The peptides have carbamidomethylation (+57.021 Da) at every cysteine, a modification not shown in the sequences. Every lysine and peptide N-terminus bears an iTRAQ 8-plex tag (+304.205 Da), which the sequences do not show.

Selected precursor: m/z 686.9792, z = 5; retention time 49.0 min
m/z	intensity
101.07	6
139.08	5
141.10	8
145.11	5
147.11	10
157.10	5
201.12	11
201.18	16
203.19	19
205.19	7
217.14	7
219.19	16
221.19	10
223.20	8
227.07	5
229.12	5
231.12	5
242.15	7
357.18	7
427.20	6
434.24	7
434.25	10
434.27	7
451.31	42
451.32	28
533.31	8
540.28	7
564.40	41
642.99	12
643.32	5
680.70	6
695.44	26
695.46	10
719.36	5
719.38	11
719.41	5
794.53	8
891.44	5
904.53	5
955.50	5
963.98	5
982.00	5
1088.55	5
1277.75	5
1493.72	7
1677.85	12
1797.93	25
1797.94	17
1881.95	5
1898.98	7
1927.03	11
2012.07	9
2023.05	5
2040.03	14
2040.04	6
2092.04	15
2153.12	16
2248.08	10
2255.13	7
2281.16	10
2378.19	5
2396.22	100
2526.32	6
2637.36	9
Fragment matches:
- 2396.22: b19
- 564.40: y2
- 451.32: y1
- 695.44: y3
- 1797.94: b14
- 2153.12: b17
- 642.99: b15^3+
- 719.38: b4
- 434.25: b1
- 2281.16: b18
- 2012.07: a16
- 2637.36: b21
- 533.31: b2
- 242.15: int LQ
- 2040.04: b16
- 101.07: imm(Q)
- 680.70: b16^3+
- 955.50: b15-NH3^2+
- 2023.05: b16-NH3
- 963.98: b15^2+
- 2378.19: b19-H2O
What it could be:
  EVADEVTRPRPAGDELLQDIQVMLK [0.90]
Elemental formula: C135[13C]14H252N40[15N]2O47S; Theoretical neutral mass: 3429.8751 Da; Share of listed intensity explained: 47%; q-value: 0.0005; Protein's organism: Mus musculus

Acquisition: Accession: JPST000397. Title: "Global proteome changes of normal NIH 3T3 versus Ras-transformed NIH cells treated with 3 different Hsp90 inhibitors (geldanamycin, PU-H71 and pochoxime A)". In terms of species, the sample is from Mus musculus. Recorded for this sample: material: cultured fibroblast cells; time: 24 h treatment; medium: DMEM with 10% fetal bovine serum; mixed in run: normal NIH-3T3 and Ras-transformed NIH-3T3 cells treated with vehicle (DMSO), geldanamycin, PU-H71 or pochoxime A. enzyme=trypsin. The measurements were made on TripleTOF 5600.